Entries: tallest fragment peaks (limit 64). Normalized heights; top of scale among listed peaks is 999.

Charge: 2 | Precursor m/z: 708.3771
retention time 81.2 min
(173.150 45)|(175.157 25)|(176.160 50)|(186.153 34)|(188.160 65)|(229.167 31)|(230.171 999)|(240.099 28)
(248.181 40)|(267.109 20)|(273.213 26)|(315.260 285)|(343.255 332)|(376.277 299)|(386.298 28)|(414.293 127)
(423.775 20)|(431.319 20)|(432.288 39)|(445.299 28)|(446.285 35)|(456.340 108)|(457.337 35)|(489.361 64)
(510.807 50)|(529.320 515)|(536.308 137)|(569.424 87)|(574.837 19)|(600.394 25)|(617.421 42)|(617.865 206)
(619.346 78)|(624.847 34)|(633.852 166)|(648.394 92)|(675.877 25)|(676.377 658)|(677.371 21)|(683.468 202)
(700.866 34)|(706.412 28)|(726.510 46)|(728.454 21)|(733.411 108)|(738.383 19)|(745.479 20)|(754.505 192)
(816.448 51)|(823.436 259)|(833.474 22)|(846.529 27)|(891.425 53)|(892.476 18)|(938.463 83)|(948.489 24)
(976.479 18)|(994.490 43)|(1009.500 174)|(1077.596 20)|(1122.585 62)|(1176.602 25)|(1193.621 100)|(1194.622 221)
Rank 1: [+229.1629]-IADFGM[+15.9949]C[+57.0215]K[+229.1629]
Certainty: about even
Runners-up: [+229.1629]-LADFGM[+15.9949]C[+57.0215]K[+229.1629] [about even]
The I/L forms fit the peaks equally well.
Measured neutral mass: 1414.740 Da
Explained peaks for the first candidate:
* 230.171 = tag ion
* 315.260 = a1
* 343.255 = b1
* 376.277 = y1
* 386.298 = a2
* 414.293 = b2
* 529.320 = b3
* 536.308 = y2
* 619.346 = y3-64
* 676.377 = prec-64^2
* 733.411 = b5
* 816.448 = b6-64
* 823.436 = y5-64
* 938.463 = y6-64
* 976.479 = b7-64
* 1009.500 = y7-64
Likely interfering peptide: [+229.1629]-LLINAHEQQTQQLK[+229.1629]/3 at m/z 708.09, with b2 456.340, y2 489.361, b3 569.424, y3 617.421, b4 683.468, y4 745.479, b5 754.505, y5 846.529

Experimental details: The material is from Mus musculus. Triton X-100 insoluble spinal cord fraction, EasyPep trypsin/Lys-C digestion, TMT labelling, pooled, high-pH reversed-phase fractionation into 8 fractions, 135 min nanoLC gradient, Orbitrap Fusion Lumos, MS2 at 50k resolution. Peptides were generated by digestion with trypsin. Acquisition instrument: Orbitrap Fusion Lumos.